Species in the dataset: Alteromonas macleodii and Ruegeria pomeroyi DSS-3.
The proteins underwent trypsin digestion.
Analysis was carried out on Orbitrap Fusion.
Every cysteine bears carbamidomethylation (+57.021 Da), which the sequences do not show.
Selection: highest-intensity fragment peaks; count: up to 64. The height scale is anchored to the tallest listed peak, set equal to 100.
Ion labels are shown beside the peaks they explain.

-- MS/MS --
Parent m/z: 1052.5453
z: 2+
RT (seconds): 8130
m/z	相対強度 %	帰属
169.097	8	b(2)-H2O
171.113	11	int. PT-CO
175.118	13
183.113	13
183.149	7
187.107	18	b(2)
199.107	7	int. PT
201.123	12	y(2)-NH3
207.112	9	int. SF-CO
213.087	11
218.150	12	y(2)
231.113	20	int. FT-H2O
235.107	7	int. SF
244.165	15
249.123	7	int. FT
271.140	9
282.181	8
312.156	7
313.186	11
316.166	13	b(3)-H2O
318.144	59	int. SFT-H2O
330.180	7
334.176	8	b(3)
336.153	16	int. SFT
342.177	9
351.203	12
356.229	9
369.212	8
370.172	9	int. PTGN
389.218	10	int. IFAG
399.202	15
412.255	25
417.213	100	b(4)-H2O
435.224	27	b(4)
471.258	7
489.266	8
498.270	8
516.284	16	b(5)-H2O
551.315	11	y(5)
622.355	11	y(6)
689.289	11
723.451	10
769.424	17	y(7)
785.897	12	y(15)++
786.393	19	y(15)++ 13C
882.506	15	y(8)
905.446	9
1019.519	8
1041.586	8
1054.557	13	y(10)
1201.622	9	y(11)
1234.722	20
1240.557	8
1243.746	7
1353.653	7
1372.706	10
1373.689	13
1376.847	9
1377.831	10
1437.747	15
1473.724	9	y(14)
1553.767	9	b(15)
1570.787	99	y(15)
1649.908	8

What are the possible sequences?
1. VSFTVPTGNFGDIFAGYIAK | high, 99%

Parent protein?
Threonine synthase (thrC, Q5LNY2, Ruegeria pomeroyi), residues 248 to 267.

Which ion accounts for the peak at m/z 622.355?
Ion y(6) is the peak at m/z 622.355: the last 6 residues (AGYIAK), charge 1+.

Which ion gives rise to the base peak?
The identity of the m/z 417.213 peak is b(4)-H2O: the first 4 residues (VSFT), charge 1+ after loss of water.